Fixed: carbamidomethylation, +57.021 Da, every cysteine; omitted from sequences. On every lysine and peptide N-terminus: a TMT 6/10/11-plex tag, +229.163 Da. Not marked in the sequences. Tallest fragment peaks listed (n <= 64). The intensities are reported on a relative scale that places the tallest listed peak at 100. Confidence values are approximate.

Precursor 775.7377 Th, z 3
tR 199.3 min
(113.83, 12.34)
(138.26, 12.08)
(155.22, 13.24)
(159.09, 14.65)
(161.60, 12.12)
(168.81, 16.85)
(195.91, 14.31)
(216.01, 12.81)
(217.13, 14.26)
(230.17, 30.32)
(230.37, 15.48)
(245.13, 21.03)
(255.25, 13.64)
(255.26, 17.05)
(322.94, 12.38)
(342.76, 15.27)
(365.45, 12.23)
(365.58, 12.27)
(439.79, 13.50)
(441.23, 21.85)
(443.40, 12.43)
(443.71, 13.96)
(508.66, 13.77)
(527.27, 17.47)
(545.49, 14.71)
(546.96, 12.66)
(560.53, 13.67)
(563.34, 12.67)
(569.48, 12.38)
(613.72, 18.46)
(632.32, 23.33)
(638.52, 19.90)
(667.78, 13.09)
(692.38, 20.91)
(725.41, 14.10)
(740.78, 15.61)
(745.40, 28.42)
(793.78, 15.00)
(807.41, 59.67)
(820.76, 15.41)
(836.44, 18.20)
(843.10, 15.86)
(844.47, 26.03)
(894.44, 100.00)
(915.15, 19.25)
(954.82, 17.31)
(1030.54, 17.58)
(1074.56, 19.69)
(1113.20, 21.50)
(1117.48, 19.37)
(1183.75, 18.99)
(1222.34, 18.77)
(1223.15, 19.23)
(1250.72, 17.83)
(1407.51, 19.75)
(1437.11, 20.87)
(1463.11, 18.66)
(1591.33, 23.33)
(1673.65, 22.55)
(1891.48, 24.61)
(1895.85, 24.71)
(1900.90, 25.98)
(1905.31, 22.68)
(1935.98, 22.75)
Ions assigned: [(159.09, "Imm-W"), (230.17, "intact tag"), (441.23, "y3-NH3"), (527.27, "y4-H2O"), (563.34, "b3"), (632.32, "y5"), (692.38, "b4"), (745.40, "y6"), (807.41, "b5"), (844.47, "y7"), (894.44, "b6"), (1074.56, "y9")]
Possible sequences:
* YLGEDSPFLTEVLSSPWR (probable)
Calculated monoisotopic mass: 2324.1892 Da; Order not fixed by the main ion series: Y1-G3, P7-L9, T10-E11, S14-R18

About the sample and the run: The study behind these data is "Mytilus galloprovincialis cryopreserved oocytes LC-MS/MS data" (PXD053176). Organism(s): Mytilus galloprovincialis. Peptides were produced with trypsin as the protease. The instrument in this experiment was LTQ Orbitrap Elite.